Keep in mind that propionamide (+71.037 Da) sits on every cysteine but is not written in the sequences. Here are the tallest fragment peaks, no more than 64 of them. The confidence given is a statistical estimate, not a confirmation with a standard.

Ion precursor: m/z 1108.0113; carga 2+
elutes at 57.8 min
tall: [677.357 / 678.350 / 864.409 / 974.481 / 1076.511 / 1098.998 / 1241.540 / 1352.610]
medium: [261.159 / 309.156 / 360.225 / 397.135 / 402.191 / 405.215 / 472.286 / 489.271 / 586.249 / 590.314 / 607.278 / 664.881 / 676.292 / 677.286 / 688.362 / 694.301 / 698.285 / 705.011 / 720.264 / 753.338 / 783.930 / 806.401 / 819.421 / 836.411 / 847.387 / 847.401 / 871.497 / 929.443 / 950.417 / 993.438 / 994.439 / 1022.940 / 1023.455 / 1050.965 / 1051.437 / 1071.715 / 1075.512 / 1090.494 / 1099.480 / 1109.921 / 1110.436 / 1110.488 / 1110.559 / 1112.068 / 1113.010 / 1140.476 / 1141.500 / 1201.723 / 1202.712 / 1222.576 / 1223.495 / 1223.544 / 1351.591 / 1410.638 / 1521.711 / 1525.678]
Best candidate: GLFSSDSGIEM(ox)TPAESTEVNK, probability 99%
PTMs: oxidation on M11
Precursor mass error: +3.7 ppm
Explained intensity: 55%
Bonds covered: 14 of 20
Source protein: Reticulon-1 (RTN1, Q16799)
Taxon: Homo sapiens
Neutral mass: 2214.008 Da
Peak assignments: y9 = 974.481; y6 = 677.357; b9 = 864.409; precursor-H2O^2 = 1098.998; b12 = 1241.540; y10 iso1 = 1076.511; b6 = 607.278; y12 = 1351.591; y2 = 261.159; a9 = 836.411; y10 = 1075.512; y4 = 489.271; y5 = 590.314; b7-H2O = 676.292; b7 = 694.301; y3 = 360.225; b12-H2O = 1223.544; y7 = 806.401; precursor-NH3^2 = 1099.480; y19^2 = 1022.940; b4 = 405.215; y14 = 1521.711; y11 = 1222.576; b11 = 1140.476; b10 = 993.438

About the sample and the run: Sample organism: Homo sapiens. Sample conditions: material: cerebral cortex; clinical group: Alzheimer disease; extract: sarkosyl-insoluble fraction. Proteins were subjected to digestion with trypsin. Which instrument? timsTOF Pro.